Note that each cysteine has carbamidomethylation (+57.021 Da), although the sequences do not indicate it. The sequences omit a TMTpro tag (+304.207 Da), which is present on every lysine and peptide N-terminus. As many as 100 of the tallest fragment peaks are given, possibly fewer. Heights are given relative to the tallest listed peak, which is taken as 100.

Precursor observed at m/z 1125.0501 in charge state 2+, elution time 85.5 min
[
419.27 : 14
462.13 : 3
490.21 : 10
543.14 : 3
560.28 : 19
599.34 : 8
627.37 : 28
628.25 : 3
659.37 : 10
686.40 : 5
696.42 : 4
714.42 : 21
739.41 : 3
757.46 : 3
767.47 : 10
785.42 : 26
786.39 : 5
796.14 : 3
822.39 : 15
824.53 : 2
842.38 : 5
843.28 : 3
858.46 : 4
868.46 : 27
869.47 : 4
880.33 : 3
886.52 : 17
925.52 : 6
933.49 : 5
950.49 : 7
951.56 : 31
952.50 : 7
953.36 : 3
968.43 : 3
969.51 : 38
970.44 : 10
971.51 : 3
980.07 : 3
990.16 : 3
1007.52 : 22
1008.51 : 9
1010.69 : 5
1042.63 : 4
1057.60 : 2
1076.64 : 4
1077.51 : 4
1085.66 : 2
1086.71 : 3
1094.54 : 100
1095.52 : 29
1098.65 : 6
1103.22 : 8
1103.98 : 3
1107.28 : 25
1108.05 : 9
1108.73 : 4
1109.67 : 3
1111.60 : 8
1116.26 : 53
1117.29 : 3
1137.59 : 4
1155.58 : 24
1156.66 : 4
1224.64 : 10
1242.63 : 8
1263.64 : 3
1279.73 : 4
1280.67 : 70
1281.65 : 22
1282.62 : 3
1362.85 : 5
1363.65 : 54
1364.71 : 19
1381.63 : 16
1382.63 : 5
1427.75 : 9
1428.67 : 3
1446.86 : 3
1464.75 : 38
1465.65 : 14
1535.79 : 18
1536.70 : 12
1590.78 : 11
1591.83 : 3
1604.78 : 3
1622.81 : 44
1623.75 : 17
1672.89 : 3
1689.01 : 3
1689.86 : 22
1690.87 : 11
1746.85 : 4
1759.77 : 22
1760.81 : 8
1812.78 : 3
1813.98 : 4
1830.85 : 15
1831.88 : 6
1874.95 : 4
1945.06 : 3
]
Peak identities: 1094.54 [y11], 1280.67 [y12], 1363.65 [y13], 1116.26 [precursor-H2O^2], 1622.81 [y16], 1464.75 [y14], 969.51 [b7], 951.56 [b7-H2O], 1095.52 [y11 isotope], 627.37 [b3], 868.46 [b6-H2O], 785.42 [b5], 1155.58 [b8], 1689.86 [b13], 1759.77 [y17], 1007.52 [y10], 714.42 [b4], 560.28 [y6], 1364.71 [y13 isotope], 1535.79 [y15], 886.52 [b6], 1623.75 [y16 isotope], 822.39 [y8], 1830.85 [y18], 419.27 [b1], 1465.65 [y14 isotope], 1536.70 [y15 isotope], 1590.78 [b12], 1690.87 [b13 isotope], 490.21 [b2], 659.37 [y7], 970.44 [b7 isotope], 1224.64 [b9-H2O], 767.47 [b5-H2O], 1008.51 [y10 isotope], 1427.75 [b11], 1760.81 [y17 isotope], 1242.63 [b9], 599.34 [a3], 950.49 [y9], 1831.88 [y18 isotope], 933.49 [y9-NH3], 686.40 [a4], 786.39 [b5 isotope], 696.42 [b4-H2O], 1076.64 [y11-H2O], 1137.59 [b8-H2O], 858.46 [a6], 1156.66 [b8 isotope], 1746.85 [b14], 1874.95 [b16], 757.46 [a5], 1604.78 [y16-H2O], 628.25 [b3 isotope], 1428.67 [b11 isotope], 1263.64 [y12-NH3], 1591.83 [b12 isotope], 1812.78 [y18-H2O], 1672.89 [b13-NH3]
Call: NAHSATT(-h2o)WSGQYVGGAEAR (more likely than not, 75%); else NAHSAT(-h2o)TWSGQYVGGAEAR (less likely, 10%)
Localization is not certain.
Species: Streptomyces avidinii | Measured neutral mass: 2248.086 Da

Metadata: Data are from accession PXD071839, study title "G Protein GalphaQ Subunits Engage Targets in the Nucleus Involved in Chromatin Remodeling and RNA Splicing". Taxon: Homo sapiens. Recorded for this sample: strain: HEK293A; material: cells; extract: streptavidin pulldown of biotinylated proteins; multiplexed conditions: Galphaq(Q209L)-TurboID, Galphaq(wild type)-TurboID, TurboID-CaaX control. Proteins were subjected to digestion with trypsin. Fragmentation was carried out by CID, with Orbitrap Fusion as the instrument. The fragment scans are low resolution (about ±0.5 m/z).